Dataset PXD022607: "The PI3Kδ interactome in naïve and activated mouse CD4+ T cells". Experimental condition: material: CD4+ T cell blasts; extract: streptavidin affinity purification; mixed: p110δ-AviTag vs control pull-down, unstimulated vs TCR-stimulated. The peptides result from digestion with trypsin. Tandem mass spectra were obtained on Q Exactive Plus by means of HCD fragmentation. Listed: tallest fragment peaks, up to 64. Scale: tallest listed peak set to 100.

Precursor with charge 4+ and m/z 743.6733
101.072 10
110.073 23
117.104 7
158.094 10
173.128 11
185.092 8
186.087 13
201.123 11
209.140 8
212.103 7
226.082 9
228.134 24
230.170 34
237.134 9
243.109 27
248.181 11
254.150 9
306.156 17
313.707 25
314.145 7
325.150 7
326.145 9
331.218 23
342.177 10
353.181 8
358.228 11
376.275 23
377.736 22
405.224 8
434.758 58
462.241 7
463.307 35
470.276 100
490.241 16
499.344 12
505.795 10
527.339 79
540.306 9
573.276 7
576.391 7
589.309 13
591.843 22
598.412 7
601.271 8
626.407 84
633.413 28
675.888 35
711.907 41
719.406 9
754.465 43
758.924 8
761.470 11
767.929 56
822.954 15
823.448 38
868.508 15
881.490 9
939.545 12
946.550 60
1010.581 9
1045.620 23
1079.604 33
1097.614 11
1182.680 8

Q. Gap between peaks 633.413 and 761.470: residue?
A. Difference 128.057, in line with glutamine (Q) (residue mass 128.059).

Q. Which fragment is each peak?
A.
| m/z | ion |
|---|---|
| 376.275 | y1 +K[+229.1629] |
| 463.307 | y2 +S |
| 576.391 | y3 +L |
| 633.413 | y4 +G |
| 761.470 | y5 +Q |
| 946.550 | y7 +GQ |
| 1045.620 | y8 +V |
| 1182.680 | y9 +H |
| 591.843 | y9++ |
| 675.888 | y11++ +PA |
| 719.406 | y12++ +S |
| 767.929 | y13++ +P |
| 881.490 | y15++ +VQ |
| 331.218 | b1 +[+229.1629]-T |
| 527.339 | b3 +PV |
| 626.407 | b4 +V |
| 754.465 | b5 +Q |
| 868.508 | b6 +N |
| 939.545 | b7 +A |
| 1010.581 | b8 +A |
| 1097.614 | b9 +S |
| 758.924 | y13-H2O++ |
| 822.954 | y14-H2O++ |
| 823.448 | y14-NH3++ |
| 1079.604 | b9-H2O |
| 499.344 | a3 |
| 598.412 | a4 |
| 158.094 | internal NA-CO |
| 173.128 | internal SI-CO |
| 185.092 | internal PS |
| 186.087 | internal NA |
| 201.123 | internal SI |
| 209.140 | internal HV-CO |
| 228.134 | internal VQ |
| 237.134 | internal HV |
| 243.109 | internal QN |
| 306.156 | internal PAH |
| 314.145 | internal QNA |
| 342.177 | internal VQN |
| 353.181 | internal PSPA |
| 405.224 | internal PAHV |
| 490.241 | internal PSPAH |
| 589.309 | internal PSPAHV |
| 101.072 | imm. Q |
| 110.073 | imm. H |
| 230.170 | whole tag |

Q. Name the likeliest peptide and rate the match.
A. [+229.1629]-TPVVQNAASIVQPSPAHVGQQGLSK[+229.1629]
Estimated confidence: 0.99

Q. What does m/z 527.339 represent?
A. Ion: b3. m/z: 527.339. Corresponds to the first 3 residues (TPV), charge 1+.